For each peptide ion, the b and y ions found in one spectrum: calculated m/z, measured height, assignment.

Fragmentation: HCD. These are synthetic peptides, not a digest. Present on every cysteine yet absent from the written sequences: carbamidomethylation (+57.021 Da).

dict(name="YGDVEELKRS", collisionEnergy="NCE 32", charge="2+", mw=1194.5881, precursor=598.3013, peak_list=[
    (761.42, 100, "y6"),
    (336.12, 72, "b3"),
    (1032.53, 52, "y9"),
    (632.37, 47, "y5"),
    (516.77, 39, "y9^2"),
    (860.48, 36, "y7"),
    (975.51, 32, "y8"),
    (488.26, 28, "y8^2"),
    (503.33, 24, "y4"),
    (430.75, 21, "y7^2"),
    (390.25, 17, "y3"),
    (221.09, 16, "b2"),
    (262.15, 12, "y2"),
    (545.78, 12, "b9^2"),
    (381.21, 8, "y6^2"),
    (435.19, 5, "b4"),
    (106.05, 3, "y1")
])

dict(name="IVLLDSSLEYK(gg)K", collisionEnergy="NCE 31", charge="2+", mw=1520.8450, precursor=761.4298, peak_list=[
    (213.16, 100, "b2"),
    (1083.53, 90, "y8"),
    (326.24, 55, "b3"),
    (1196.62, 55, "y9"),
    (1309.70, 50, "y10"),
    (968.50, 41, "y7"),
    (552.31, 25, "y3"),
    (389.25, 20, "y2"),
    (881.47, 20, "y6"),
    (681.36, 18, "y4"),
    (655.35, 16, "y10^2"),
    (794.44, 16, "y5"),
    (147.11, 8, "y1"),
    (598.81, 6, "y9^2"),
    (439.33, 5, "b4"),
    (704.89, 5, "y11^2"),
    (542.27, 3, "y8^2"),
    (554.35, 3, "b5"),
    (1408.77, 3, "y11"),
    (641.39, 2, "b6"),
    (970.55, 1, "b9")
])

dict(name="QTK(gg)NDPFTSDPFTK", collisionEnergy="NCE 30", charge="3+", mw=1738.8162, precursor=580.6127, peak_list=[
    (795.39, 100, "y7"),
    (492.28, 99, "y4"),
    (694.34, 46, "y6"),
    (942.46, 20, "y8"),
    (520.26, 14, "y9^2"),
    (607.31, 14, "y5"),
    (248.16, 12, "y2"),
    (1039.51, 10, "y9"),
    (147.11, 8, "y1"),
    (701.32, 8, "b5"),
    (230.11, 5, "b2"),
    (398.20, 5, "y7^2"),
    (395.23, 4, "y3"),
    (473.22, 4, "b7^2"),
    (798.37, 3, "b6"),
    (399.69, 2, "b6^2"),
    (945.44, 2, "b7")
])

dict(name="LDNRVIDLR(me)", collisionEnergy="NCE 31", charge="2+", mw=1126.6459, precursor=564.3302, peak_list=[
    (302.22, 100, "y2"),
    (826.44, 70, "b7"),
    (450.27, 51, "y7^2"),
    (598.33, 22, "b5"),
    (189.13, 6, "y1"),
    (417.25, 4, "y3"),
    (629.40, 3, "y5"),
    (499.26, 2, "b4"),
    (939.53, 2, "b8"),
    (530.33, 1, "y4"),
    (711.41, 1, "b6")
])

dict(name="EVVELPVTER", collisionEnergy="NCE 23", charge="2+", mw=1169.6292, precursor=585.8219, peak_list=[
    (601.33, 100, "y5"),
    (843.46, 31, "y7"),
    (229.12, 29, "b2"),
    (942.53, 29, "y8"),
    (714.41, 25, "y6"),
    (471.77, 16, "y8^2"),
    (457.23, 12, "b4"),
    (570.31, 11, "b5"),
    (328.19, 8, "b3"),
    (405.21, 4, "y3"),
    (301.17, 3, "y5^2"),
    (357.71, 3, "y6^2"),
    (422.23, 2, "y7^2"),
    (504.28, 2, "y4"),
    (304.16, 1, "y2")
])

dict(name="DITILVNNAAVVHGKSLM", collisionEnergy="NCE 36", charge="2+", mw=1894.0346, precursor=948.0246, peak_list=[
    (330.17, 100, "b3"),
    (229.12, 49, "b2"),
    (443.25, 47, "b4"),
    (672.35, 43, "y6"),
    (535.29, 21, "y5"),
    (556.33, 19, "b5"),
    (771.42, 19, "y7"),
    (1240.65, 14, "y12"),
    (1339.72, 10, "y13"),
    (941.52, 9, "y9"),
    (478.27, 7, "y4"),
    (870.49, 7, "y8"),
    (1012.56, 6, "y10"),
    (1126.60, 5, "y11"),
    (1452.80, 5, "y14"),
    (150.06, 3, "y1"),
    (655.40, 3, "b6"),
    (670.36, 2, "y13^2"),
    (726.90, 2, "y14^2"),
    (954.53, 2, "b9"),
    (263.14, 1, "y2")
])

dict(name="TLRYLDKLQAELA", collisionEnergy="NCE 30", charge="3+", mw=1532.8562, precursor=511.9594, peak_list=[
    (666.37, 100, "b11^2"),
    (203.14, 64, "y2"),
    (762.41, 62, "b6"),
    (601.85, 48, "b10^2"),
    (566.33, 37, "b9^2"),
    (722.91, 37, "b12^2"),
    (647.39, 34, "b5"),
    (371.24, 24, "b3"),
    (502.30, 19, "b8^2"),
    (644.36, 15, "y6"),
    (890.51, 15, "b7"),
    (1003.59, 15, "b8"),
    (215.14, 13, "b2"),
    (534.30, 7, "b4"),
    (445.76, 5, "b7^2")
])

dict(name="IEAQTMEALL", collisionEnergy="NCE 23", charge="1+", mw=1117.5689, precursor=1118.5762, peak_list=[
    (987.48, 100, "b9"),
    (874.40, 96, "b8"),
    (803.36, 29, "b7"),
    (674.32, 18, "b6"),
    (876.45, 8, "y8"),
    (442.23, 6, "b4"),
    (677.35, 6, "y6"),
    (543.28, 4, "b5"),
    (805.41, 4, "y7")
])

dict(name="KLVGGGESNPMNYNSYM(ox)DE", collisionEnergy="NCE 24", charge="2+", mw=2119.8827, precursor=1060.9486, peak_list=[
    (842.44, 100, "b9"),
    (410.12, 67, "y3"),
    (1279.46, 32, "y10"),
    (1070.53, 31, "b11"),
    (774.26, 29, "y6"),
    (573.19, 27, "y4"),
    (660.22, 24, "y5"),
    (1184.57, 24, "b12"),
    (937.32, 22, "y7"),
    (341.25, 21, "b3"),
    (1347.64, 18, "b13"),
    (929.91, 17, "b17^2"),
    (641.36, 13, "b7"),
    (728.39, 13, "b8"),
    (1051.37, 13, "y8"),
    (987.42, 10, "b18^2"),
    (774.86, 8, "b15^2"),
    (1461.68, 8, "b14"),
    (856.39, 6, "b16^2"),
    (242.19, 4, "b2"),
    (939.49, 4, "b10"),
    (398.28, 3, "b4"),
    (455.30, 3, "b5"),
    (512.32, 3, "b6"),
    (731.34, 3, "b14^2"),
    (592.79, 2, "b12^2"),
    (674.32, 2, "b13^2"),
    (1393.50, 2, "y11"),
    (1182.41, 1, "y9"),
    (1548.71, 1, "b15")
])